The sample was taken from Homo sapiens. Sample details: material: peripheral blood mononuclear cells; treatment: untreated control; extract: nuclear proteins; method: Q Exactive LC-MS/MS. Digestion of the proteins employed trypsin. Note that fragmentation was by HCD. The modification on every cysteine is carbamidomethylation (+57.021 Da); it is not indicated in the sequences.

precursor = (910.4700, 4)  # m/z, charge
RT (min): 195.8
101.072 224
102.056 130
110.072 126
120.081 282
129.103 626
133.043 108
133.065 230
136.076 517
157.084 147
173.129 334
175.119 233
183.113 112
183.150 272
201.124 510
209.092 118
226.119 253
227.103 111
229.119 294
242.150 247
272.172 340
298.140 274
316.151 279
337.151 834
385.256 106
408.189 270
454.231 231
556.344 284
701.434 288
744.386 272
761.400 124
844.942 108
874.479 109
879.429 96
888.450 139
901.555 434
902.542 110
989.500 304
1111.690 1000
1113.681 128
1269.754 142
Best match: EPQAKPQLDLSIDSLDLSCEEGTPLSITSKLPR selected as M+1, probability 90%
Chemical formula: C156H261N41O56S
Calculated mass: 3636.8557 Da
Explained intensity: 72%
Bond coverage: 8 of 32
Protein's organism: Homo sapiens
Neutral mass: 3637.851 Da (M+1 peak)
Order not fixed by the main ion series: E1-P2, Q3-E21, G22-T23, P24-L25, S26-I27, T28-K30
Peak identities:
101.072 immonium Q
102.056 a_1
133.043 immonium C(cam)
173.129 internal-LS-CO
175.119 y_1
183.113 internal-LS-H2O
201.124 internal-LS
209.092 b_2-H2O
226.119 internal-PQ
227.103 b_2
229.119 internal-LD
242.150 internal-QL
272.172 y_2
298.140 internal-DLS-H2O
316.151 internal-DLS
337.151 b_3-H2O
385.256 y_3
408.189 b_4-H2O
454.231 internal-PQLD
556.344 y_10(2+)
701.434 y_6
761.400 b_7-H2O
874.479 b_8-H2O
901.555 y_8
989.500 b_9-H2O
1111.690 y_10
1269.754 y_12